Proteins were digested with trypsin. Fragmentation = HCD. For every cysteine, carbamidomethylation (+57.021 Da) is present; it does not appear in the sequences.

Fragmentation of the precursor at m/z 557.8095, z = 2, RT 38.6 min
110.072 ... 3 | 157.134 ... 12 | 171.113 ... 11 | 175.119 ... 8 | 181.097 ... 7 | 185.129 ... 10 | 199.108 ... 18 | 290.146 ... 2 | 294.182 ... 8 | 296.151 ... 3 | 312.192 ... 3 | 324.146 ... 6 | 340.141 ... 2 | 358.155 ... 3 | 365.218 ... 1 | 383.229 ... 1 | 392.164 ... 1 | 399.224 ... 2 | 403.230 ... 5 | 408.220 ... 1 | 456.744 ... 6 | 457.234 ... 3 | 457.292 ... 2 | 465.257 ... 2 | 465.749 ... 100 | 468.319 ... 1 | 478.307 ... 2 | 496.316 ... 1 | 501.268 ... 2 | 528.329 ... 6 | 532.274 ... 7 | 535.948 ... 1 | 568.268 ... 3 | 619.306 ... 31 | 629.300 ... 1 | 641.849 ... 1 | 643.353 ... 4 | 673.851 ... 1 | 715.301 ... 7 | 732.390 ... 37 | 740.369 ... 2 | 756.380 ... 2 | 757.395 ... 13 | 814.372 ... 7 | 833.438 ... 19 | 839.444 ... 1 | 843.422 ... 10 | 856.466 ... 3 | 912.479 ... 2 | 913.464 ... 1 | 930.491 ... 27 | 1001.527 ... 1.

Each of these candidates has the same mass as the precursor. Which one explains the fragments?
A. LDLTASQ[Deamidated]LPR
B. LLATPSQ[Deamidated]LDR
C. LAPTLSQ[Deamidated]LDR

Pick C, LAPTLSQ[Deamidated]LDR. b and y ions matched in the spectrum: 3 for A, 8 for B and 14 for C.

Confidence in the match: near certain
Fragment assignments: 175.119 -> y1 | 290.146 -> y2 | 403.230 -> y3 | 532.274 -> y4 | 619.306 -> y5 | 732.390 -> y6 | 833.438 -> y7 | 930.491 -> y8 | 465.749 -> y8²⁺ | 1001.527 -> y9 | 501.268 -> y9²⁺ | 185.129 -> b2 | 383.229 -> b4 | 496.316 -> b5 | 408.220 -> y7-H2O²⁺ | 912.479 -> y8-H2O | 913.464 -> y8-NH3 | 456.744 -> y8-H2O²⁺ | 457.234 -> y8-NH3²⁺ | 365.218 -> b4-H2O | 478.307 -> b5-H2O | 157.134 -> a2 | 468.319 -> a5 | 171.113 -> int PT-CO | 181.097 -> int PT-H2O | 199.108 -> int PT | 294.182 -> int PTL-H2O | 312.192 -> int PTL | 399.224 -> int PTLS